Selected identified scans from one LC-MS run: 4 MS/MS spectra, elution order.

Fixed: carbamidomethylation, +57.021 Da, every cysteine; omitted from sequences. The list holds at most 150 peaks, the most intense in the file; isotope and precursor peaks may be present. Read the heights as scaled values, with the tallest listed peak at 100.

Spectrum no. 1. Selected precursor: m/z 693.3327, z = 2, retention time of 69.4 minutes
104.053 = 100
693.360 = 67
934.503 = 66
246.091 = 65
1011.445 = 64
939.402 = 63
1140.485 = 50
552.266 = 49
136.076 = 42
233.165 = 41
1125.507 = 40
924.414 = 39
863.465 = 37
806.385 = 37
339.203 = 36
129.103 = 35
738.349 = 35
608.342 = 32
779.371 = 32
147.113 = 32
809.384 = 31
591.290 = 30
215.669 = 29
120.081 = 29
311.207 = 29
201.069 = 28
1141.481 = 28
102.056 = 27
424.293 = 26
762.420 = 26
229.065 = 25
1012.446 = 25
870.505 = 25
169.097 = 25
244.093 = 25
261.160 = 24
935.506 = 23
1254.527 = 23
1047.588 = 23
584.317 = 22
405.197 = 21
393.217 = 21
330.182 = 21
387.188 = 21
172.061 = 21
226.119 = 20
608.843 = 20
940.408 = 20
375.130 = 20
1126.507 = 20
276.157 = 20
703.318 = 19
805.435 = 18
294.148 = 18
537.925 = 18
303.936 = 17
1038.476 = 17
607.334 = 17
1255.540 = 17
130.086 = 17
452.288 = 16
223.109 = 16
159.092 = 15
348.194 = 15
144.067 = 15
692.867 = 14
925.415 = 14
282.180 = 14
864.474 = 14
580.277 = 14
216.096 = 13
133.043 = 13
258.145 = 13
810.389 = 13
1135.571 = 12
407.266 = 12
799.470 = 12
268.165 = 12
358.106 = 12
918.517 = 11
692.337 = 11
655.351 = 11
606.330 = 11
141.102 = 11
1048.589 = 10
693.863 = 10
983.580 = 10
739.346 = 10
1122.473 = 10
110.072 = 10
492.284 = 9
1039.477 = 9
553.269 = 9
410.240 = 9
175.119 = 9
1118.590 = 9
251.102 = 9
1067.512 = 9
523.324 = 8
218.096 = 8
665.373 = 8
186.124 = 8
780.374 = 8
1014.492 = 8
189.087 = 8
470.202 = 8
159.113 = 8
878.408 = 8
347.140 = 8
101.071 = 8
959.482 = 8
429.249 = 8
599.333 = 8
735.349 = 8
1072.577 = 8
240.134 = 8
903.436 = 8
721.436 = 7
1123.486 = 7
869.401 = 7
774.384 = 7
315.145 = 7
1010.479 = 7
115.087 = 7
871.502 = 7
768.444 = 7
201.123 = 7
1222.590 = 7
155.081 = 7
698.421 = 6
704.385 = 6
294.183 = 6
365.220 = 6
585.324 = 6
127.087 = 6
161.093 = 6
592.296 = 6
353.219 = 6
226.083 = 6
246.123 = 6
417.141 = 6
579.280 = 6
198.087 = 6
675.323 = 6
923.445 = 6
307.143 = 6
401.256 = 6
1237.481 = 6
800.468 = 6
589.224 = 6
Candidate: LFSVCSTPTMSR
Est. probability: 0.99
Fragment annotation: immonium M = 104.053, immonium F = 120.081, immonium C(cam) = 133.043, y1 = 175.119, a2 = 233.165, b2 = 261.160, b3-18 = 330.182, int SVC = 347.140, b3 = 348.194, int STPT = 387.188, b4-18 = 429.249, y8^2 = 470.202, y5 = 591.290, y5 iso1 = 592.296, y6-17 = 675.323, y7 = 779.371, y7 iso1 = 780.374, y8 = 939.402, y8 iso1 = 940.408, y9 = 1038.476, y9 iso1 = 1039.477, y10 = 1125.507, y10 iso1 = 1126.507
Likely also present: LGPALATGNVVVM[+15.9949]K, charge 2, m/z 693.39; its peaks: y1 = 147.113, b3 = 268.165, y2 = 294.148, b4 = 339.203, y3 = 393.217, b5 = 452.288, y4 = 492.284, b6 = 523.324, y7 = 762.420, y8 = 863.465, y9 = 934.503, y10 = 1047.588

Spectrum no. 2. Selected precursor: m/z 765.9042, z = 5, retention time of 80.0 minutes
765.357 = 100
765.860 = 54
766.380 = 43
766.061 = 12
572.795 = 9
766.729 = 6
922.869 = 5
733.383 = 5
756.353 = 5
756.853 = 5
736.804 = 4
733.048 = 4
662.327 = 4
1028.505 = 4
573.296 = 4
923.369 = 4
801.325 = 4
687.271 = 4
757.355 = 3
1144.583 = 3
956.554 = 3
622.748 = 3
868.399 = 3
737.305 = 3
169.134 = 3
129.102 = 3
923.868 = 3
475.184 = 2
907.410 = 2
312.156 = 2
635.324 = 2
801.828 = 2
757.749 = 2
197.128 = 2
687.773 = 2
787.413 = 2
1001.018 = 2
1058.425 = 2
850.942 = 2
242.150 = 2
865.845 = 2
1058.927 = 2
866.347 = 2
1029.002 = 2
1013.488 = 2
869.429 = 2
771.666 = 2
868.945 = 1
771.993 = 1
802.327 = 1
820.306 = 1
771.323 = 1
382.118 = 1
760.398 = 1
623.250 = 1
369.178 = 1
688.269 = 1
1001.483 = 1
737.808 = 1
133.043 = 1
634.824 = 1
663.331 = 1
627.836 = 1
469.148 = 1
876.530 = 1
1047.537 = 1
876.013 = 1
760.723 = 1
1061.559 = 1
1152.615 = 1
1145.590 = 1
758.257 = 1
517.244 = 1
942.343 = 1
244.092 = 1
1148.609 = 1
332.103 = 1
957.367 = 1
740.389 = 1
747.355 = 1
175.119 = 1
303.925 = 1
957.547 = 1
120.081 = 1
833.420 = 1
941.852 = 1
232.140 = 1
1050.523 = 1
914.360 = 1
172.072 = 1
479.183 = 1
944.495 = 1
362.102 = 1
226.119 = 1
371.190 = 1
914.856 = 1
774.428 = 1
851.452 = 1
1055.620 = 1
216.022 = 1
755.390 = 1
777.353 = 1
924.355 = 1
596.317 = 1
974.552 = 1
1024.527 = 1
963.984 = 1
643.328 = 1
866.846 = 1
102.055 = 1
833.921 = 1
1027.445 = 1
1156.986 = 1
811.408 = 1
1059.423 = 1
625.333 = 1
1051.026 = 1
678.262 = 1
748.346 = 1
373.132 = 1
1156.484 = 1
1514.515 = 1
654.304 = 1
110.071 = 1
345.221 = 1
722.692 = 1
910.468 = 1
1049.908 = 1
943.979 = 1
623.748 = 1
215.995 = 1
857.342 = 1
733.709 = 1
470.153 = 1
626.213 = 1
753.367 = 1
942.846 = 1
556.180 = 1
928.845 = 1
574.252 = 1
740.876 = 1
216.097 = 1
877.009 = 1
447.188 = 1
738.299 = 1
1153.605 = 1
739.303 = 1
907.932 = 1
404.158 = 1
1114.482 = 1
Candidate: GNCFCYGHASECAPVDGVNEEVEGMVHGHCMCR
Est. probability: 0.90
Fragment annotation: immonium E = 102.055, immonium H = 110.071, immonium F = 120.081, immonium C(cam) = 133.043, b2 = 172.072, y1 = 175.119, int PVD = 312.156, b3 = 332.103, int PVDG = 369.178, int VDGV = 371.190, y7^2 = 479.183, y10^2 = 622.748, y10^2 iso1 = 623.250, y10^2 iso2 = 623.748, y4 = 626.213, y11-18^2 = 678.262, y11^2 = 687.271, y11^2 iso1 = 687.773, y11^2 iso2 = 688.269, y12^2 = 736.804, y12^2 iso1 = 737.305, y12^2 iso2 = 737.808, y20^3 = 771.323, y13^2 = 801.325, y13^2 iso1 = 801.828, y13^2 iso2 = 802.327, y6 = 820.306, y14-17^2 = 857.342, y14^2 = 865.845, y14^2 iso1 = 866.347, y14^2 iso2 = 866.846, y15-17^2 = 914.360, y15-17^2 iso1 = 914.856, y15^2 = 922.869, y15^2 iso1 = 923.369, y15^2 iso2 = 923.868, b17^2 = 941.852, y7 = 957.367, y18-17^2 = 1049.908, y18^2 = 1058.425, y18^2 iso1 = 1058.927, y18^2 iso2 = 1059.423, y20^2 = 1156.484, y20^2 iso1 = 1156.986, b13 = 1514.515

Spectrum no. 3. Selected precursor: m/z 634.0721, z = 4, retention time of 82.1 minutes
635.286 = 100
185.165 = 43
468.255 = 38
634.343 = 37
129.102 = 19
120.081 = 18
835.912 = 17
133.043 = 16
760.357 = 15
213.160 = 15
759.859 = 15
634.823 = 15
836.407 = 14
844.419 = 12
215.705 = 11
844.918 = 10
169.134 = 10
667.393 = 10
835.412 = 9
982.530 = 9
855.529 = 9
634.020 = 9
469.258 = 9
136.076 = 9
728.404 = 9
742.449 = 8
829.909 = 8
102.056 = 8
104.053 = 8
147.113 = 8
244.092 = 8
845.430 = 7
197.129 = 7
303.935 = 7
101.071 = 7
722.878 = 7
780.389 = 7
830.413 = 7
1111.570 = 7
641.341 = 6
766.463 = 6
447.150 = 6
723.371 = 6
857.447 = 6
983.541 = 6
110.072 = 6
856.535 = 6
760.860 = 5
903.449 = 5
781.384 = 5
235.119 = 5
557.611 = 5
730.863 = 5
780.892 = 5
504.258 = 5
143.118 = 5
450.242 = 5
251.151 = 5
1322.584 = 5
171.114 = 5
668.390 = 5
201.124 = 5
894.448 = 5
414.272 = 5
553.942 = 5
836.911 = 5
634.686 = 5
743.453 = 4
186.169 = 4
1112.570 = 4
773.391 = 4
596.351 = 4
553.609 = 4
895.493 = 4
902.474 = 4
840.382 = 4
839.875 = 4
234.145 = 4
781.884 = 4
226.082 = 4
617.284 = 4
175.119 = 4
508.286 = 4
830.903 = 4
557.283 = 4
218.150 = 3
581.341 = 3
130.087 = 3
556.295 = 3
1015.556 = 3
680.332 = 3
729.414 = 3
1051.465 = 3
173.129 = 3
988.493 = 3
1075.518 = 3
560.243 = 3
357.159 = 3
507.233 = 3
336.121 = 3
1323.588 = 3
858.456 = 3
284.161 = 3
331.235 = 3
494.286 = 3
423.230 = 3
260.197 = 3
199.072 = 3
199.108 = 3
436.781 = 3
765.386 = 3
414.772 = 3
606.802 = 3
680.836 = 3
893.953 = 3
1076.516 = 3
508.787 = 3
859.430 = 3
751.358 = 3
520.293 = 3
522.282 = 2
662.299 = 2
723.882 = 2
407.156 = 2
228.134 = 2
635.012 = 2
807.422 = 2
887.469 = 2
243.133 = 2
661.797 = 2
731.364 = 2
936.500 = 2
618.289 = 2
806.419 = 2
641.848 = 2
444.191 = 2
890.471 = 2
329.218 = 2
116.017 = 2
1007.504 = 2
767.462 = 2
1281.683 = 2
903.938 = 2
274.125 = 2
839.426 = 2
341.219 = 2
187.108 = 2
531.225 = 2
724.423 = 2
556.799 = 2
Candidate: KKLDSLGLCPVSCSMEFIPHSK
Est. probability: 0.99
Fragment annotation: immonium E = 102.056, immonium M = 104.053, immonium H = 110.072, immonium F = 120.081, b2^2 = 129.102, y1-17 = 130.087, immonium C(cam) = 133.043, y1 = 147.113, y2 = 234.145, int PVS = 284.161, int CPV = 357.159, int CPVS = 444.191, y4-18 = 450.242, y4 = 468.255, y4 iso1 = 469.258, b9^2 = 508.286, b9^2 iso1 = 508.787, int PVSCS = 531.225, y14^3 = 560.243, y5 = 581.341, b12-17^2 = 641.341, b12-17^2 iso1 = 641.848, y11^2 = 661.797, y11^2 iso1 = 662.299, b7-18 = 724.423, y6 = 728.404, y6 iso1 = 729.414, b7 = 742.449, b7 iso1 = 743.453, y13-17^2 = 751.358, y13^2 = 759.859, y13^2 iso1 = 760.357, y13^2 iso2 = 760.860, b14^2 = 773.391, b15-18^2 = 829.909, b15-18^2 iso1 = 830.413, y7-18 = 839.426, y14^2 = 839.875, y14^2 iso1 = 840.382, b8 = 855.529, b8 iso1 = 856.535, y7 = 857.447, y7 iso1 = 858.456, b16^2 = 903.449, y8 = 988.493, b9 = 1015.556, y9 = 1075.518, y9 iso1 = 1076.516, b12-17 = 1281.683, y11 = 1322.584, y11 iso1 = 1323.588
Likely also present: LVQDYGLESEVAQHLAK, charge 3, m/z 634.00; its peaks: b2 = 213.160, y2 = 218.150, y3 = 331.235, b3 = 341.219, y5 = 596.351, y6 = 667.393, y9 = 982.530, y10 = 1111.570

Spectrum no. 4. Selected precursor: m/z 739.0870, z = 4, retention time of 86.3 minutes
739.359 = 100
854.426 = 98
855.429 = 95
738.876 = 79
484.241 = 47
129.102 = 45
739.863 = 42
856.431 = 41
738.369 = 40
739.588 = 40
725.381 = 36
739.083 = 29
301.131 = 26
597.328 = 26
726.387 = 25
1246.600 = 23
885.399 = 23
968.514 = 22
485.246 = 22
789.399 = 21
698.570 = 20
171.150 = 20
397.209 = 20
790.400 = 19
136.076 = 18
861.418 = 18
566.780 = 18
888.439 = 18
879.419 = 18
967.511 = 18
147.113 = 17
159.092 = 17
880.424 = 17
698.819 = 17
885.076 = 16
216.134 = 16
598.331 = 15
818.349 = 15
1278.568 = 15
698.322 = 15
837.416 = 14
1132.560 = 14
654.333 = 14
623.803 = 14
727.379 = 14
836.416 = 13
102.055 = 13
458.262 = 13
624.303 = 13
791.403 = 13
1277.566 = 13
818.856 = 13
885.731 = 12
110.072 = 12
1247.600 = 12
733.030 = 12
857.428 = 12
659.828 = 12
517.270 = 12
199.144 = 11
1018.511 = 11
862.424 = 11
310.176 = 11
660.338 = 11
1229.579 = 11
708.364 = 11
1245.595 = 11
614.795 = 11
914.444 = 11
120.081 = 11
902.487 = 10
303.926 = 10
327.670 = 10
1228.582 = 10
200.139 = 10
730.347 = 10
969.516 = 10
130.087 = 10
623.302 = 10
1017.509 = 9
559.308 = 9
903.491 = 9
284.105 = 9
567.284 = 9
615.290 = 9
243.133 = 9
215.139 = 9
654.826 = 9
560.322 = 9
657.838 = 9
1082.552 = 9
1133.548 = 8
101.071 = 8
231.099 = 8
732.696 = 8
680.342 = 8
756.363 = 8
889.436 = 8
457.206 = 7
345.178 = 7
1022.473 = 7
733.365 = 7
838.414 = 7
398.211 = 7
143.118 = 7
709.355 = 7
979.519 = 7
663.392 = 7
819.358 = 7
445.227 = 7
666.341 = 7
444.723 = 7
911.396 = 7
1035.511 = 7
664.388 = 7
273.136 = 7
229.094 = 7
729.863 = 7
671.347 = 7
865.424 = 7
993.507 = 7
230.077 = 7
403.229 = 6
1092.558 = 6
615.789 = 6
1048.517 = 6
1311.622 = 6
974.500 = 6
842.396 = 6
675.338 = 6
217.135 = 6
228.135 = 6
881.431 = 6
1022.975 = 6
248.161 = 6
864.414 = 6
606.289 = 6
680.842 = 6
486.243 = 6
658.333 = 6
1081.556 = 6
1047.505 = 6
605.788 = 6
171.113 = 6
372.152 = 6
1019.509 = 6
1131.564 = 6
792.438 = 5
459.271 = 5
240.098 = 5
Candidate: YHEEEARLESFEDWPFYAHGTSPR
Est. probability: 0.90
Fragment annotation: immonium E = 102.055, immonium H = 110.072, immonium F = 120.081, immonium Y = 136.076, immonium W = 159.092, a2 = 273.136, b2 = 301.131, y6^2 = 327.670, y8^2 = 444.723, y8^2 iso1 = 445.227, y5 = 517.270, y10^2 = 566.780, y10^2 iso1 = 567.284, y6 = 654.333, y11^2 = 659.828, y23^4 = 698.322, y23^4 iso1 = 698.570, y23^4 iso2 = 698.819, y7 = 725.381, y7 iso1 = 726.387, b13^2 = 818.349, b13^2 iso1 = 818.856, b13^2 iso2 = 819.358, y22^3 = 885.076, y8 = 888.439, y8 iso1 = 889.436, b14^2 = 911.396, y9-18 = 1017.509, y9-18 iso1 = 1018.511, y9-18 iso2 = 1019.509, y9 = 1035.511, y10 = 1132.560, y19^2 = 1133.548
Likely also present: SKELTTEIDNNIEQISSYK, charge 3, m/z 738.04; its peaks: y1 = 147.113, b2 = 216.134, y2 = 310.176, b3 = 345.178, y3 = 397.209, b4 = 458.262, y4 = 484.241, b5 = 559.308, y5 = 597.328, b7 = 789.399, y7 = 854.426, b8 = 902.487, y8 = 967.511, y9 = 1081.556, b10 = 1131.564

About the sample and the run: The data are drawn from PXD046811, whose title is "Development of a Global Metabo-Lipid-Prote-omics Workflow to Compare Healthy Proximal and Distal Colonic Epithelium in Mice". The sample is from Mus musculus. The sample: genotype: wild type; health: healthy. The digestion used trypsin. The instrument in this experiment was Q Exactive HF-X; ions were fragmented by HCD.